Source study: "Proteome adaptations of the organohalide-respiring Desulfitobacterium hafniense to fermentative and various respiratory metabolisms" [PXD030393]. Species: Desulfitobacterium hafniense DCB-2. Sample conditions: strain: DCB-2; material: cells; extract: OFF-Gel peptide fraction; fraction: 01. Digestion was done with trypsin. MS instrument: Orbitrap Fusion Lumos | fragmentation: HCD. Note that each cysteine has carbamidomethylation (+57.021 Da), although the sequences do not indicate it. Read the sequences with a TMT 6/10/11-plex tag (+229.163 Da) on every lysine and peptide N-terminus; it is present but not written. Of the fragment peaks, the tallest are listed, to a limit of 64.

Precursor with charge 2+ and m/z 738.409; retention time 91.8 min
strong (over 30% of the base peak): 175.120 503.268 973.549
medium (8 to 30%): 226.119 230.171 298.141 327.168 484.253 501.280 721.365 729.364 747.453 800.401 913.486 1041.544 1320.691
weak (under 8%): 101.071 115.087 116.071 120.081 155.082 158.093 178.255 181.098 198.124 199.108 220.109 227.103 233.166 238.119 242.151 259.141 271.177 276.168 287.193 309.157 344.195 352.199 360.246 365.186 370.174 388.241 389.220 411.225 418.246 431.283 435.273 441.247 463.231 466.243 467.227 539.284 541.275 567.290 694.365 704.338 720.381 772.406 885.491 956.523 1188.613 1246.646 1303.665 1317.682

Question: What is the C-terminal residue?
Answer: Arginine, written R.

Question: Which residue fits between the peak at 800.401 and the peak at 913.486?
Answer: Gap: 113.085 | Match: leucine or isoleucine (L/I) | Residue mass: 113.084

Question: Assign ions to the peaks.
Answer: 175.120 y1 +R, 435.273 y3 +FL, 747.453 y6 +ALQ, 973.549 y8 +PE, 287.193 b1 +G, 388.241 b2 +T, 503.268 b3 +D, 729.364 b5 +PE, 800.401 b6 +A, 913.486 b7 +L, 1041.544 b8 +Q, 1188.613 b9 +F, 158.093 y1-NH3, 271.177 y2-NH3, 418.246 y3-NH3, 956.523 y8-NH3, 360.246 a2, 772.406 a6, 885.491 a7, 199.108 internal PE-CO, 227.103 internal PE, 242.151 internal LQ, 298.141 internal PEA, 389.220 internal LQF, 411.225 internal PEAL, 539.284 internal PEALQ, 101.071 Q immonium, 120.081 F immonium, 230.171 cleaved tag

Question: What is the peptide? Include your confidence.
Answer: GTDPEALQFLR
Probability correct: 0.99
Other candidates: none close

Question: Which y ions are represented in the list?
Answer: y1, y3, y6 and y8.